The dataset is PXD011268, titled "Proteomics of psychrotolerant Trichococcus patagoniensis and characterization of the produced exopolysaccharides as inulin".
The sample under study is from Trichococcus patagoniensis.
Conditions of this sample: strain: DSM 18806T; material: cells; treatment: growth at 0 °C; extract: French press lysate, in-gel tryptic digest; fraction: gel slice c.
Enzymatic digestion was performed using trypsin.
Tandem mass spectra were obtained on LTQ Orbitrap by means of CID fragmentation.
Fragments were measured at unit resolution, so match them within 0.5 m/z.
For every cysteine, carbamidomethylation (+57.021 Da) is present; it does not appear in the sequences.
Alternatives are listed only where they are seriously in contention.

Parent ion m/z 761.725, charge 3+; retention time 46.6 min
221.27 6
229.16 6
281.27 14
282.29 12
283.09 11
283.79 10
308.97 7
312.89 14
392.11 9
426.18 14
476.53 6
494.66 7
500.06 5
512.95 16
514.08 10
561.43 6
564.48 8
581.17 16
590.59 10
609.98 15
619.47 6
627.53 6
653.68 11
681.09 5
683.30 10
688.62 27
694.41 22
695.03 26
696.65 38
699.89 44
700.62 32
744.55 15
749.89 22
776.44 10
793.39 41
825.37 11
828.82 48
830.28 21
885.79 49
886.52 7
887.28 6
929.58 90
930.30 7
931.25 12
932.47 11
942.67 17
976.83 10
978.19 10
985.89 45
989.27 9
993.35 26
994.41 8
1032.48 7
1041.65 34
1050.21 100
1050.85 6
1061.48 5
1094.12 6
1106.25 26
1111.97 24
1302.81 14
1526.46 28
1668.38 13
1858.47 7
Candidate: AIQLSNAFTNEEWTLFDRK
Match confidence: confident, 99%
Modifications: none
Molecular formula: C103H155N27O32
Theoretical neutral mass: 2282.1331 Da
Species: Trichococcus patagoniensis
Observed mass: 2282.153 Da
Assigned peaks: 1050.21 y17++ | 929.58 y15++ | 885.79 y14++ | 828.82 y13++ | 985.89 y16++ | 793.39 y12++ | 700.62 y17+++ | 426.18 b4 | 627.53 b6